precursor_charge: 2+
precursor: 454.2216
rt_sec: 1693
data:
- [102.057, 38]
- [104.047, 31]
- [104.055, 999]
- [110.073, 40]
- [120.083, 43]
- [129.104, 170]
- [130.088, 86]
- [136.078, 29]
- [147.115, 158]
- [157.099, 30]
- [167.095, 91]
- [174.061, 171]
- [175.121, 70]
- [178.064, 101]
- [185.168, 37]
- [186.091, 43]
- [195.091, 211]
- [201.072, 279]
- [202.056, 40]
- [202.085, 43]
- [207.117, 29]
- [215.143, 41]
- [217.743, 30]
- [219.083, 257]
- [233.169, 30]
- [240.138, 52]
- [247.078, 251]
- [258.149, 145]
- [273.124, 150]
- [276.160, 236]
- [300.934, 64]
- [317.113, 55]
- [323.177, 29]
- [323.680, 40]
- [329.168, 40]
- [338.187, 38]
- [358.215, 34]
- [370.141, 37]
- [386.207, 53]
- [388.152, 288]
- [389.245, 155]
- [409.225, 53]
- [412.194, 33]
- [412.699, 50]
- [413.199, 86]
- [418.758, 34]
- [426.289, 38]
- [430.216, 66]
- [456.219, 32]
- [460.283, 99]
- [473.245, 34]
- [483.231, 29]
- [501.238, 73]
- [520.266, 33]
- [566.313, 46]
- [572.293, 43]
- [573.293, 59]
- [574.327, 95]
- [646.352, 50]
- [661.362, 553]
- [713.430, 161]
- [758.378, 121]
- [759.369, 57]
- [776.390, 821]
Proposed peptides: {"MDSNAIEK": "very strong"}
Modified residues: none
Chemical formula: C36H62N10O15S
Calculated monoisotopic mass: 906.4117 Da
Error: +18.7 ppm
Matched intensity: 66%
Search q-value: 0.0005
Source protein: Large ribosomal subunit assembly factor BipA (typA, A0A1D2L7H3)
Position in protein: 45-52
Peptide ends: one end was not made by the enzyme
Assigned peaks: imm E (102.057), imm M (104.055), y1-H2O (129.104), y1-NH3 (130.088), y1 (147.115), internal NA (186.091), internal SN (202.085), a2 (219.083), b2 (247.078), y2-H2O (258.149), internal SNA (273.124), y2 (276.160), internal DSN (317.113), internal SNAI (386.207), internal DSNA (388.152), y3 (389.245), y4 (460.283), y5 (574.327), y6 (661.362), y7-H2O (758.378), y7-NH3 (759.369), y7 (776.390)

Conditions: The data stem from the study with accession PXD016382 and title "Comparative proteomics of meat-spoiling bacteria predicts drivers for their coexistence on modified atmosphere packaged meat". Sample conditions: material: bacterial cells; medium: meat simulation medium; time: exponential growth phase. The peptides come from proteins digested with trypsin. The mass spectrometer used was Q Exactive HF-X, with HCD as the fragmentation method.